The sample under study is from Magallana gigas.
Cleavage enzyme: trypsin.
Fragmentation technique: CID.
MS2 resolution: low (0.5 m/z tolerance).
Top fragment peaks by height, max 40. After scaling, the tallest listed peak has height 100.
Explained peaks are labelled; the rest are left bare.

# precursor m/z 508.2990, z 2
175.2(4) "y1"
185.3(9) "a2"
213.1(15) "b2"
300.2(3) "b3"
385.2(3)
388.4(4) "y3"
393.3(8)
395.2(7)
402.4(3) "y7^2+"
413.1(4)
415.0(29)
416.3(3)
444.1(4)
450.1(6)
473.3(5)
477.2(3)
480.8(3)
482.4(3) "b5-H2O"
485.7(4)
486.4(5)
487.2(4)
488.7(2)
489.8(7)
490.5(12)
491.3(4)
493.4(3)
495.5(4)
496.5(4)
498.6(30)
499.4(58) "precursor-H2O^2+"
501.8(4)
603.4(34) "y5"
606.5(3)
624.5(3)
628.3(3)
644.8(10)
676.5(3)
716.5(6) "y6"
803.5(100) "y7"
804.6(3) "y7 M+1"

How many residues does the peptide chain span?
It contains 9 residues.

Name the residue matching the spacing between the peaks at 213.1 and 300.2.
Gap of 87.1 observed, consistent with residue mass 87.0 for serine (S).

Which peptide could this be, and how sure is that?
IVSISQNVR (99%)

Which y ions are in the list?
y1, y3, y5, y6 and y7.

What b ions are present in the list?
b2 and b3.

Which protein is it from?
Fibrillin-3 (CGI_10006796, K1P8T7), residues 1097 to 1105 (other genes whose proteins hold it: 4).